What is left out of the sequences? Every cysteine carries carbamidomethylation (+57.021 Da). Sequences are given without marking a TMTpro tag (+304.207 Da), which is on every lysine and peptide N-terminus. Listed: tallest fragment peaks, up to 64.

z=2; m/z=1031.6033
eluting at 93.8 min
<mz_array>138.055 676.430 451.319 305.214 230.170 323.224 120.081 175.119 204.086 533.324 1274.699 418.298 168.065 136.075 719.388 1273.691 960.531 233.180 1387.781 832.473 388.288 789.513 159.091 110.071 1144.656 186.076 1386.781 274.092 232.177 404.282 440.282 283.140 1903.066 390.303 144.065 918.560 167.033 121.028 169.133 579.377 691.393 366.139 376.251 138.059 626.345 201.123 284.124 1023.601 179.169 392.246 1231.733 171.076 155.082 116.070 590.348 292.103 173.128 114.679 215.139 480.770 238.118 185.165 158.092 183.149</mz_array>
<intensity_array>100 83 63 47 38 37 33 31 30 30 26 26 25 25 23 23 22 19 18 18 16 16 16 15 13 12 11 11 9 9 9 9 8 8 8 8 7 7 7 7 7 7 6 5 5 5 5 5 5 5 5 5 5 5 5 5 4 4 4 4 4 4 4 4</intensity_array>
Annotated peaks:
y1 451.32
y2 579.38
y3 676.43
y4 789.51
y5 918.56
b1 418.30
b2 533.32
b3 590.35
b4 719.39
b5 832.47
b6 960.53
b8 1144.66
b9 1273.69
b10 1386.78
a1 390.30
a4 691.39
tag ion 305.21
b9 iso1 1274.70
b10 iso1 1387.78
Candidate sequences:
- LN[Deamidated]GEIQALELPQK, 99%
Mods: deamidation on N2; Formula: C80[13C]14H158N18[15N]4O28; Monoisotopic mass: 2061.1967 Da; Explained intensity: 44%; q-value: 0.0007; Taxon: Homo sapiens; Measured neutral mass: 2061.192 Da

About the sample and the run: The sample comes from Homo sapiens. Proteolysis was carried out with trypsin. Instrument and fragmentation method: Orbitrap Exploris 480, HCD.